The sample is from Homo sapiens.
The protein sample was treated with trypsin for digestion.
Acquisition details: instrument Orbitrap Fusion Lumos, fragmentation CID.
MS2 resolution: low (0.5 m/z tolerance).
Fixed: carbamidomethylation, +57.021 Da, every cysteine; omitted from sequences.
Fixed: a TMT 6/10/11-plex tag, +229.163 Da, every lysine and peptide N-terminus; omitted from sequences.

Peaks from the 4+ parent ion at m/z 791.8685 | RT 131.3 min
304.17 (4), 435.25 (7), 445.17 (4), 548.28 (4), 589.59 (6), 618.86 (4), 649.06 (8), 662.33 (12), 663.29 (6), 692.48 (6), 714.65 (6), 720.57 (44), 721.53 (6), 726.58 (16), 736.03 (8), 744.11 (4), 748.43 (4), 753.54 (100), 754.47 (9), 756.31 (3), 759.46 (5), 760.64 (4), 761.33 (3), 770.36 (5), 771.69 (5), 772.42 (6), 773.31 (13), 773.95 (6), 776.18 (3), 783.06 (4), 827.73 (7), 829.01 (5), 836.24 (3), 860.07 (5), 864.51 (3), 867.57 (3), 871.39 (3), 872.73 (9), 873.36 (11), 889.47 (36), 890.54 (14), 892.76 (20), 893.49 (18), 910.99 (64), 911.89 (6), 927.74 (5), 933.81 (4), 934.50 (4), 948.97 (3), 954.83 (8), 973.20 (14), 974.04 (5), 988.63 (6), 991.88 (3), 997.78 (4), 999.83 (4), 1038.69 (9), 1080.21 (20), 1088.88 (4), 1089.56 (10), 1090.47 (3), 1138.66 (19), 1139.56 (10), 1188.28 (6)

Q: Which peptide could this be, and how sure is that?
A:
1. M(ox)GFCTDREDINSLCMTVVQNLMER, probability 95%

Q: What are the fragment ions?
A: y2 304.17; y3 435.25; y4 548.28; y5 662.33; y7 889.47; y8 988.63; y9 1089.56; b13(2+) 892.76; b14(2+) 973.20; b15(2+) 1038.69; b17(2+) 1138.66; b18(2+) 1188.28; y6-H2O 772.42; y6-NH3 773.31; b16-H2O(2+) 1080.21; y22(3+) or b21(3+) 910.99; y5+i 663.29; y7+i 890.54; y9+i 1090.47

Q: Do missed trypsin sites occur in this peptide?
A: The enzyme failed to cut after R7, giving a count of 1.

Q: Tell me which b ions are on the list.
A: b13, b14, b15, b17 and b18.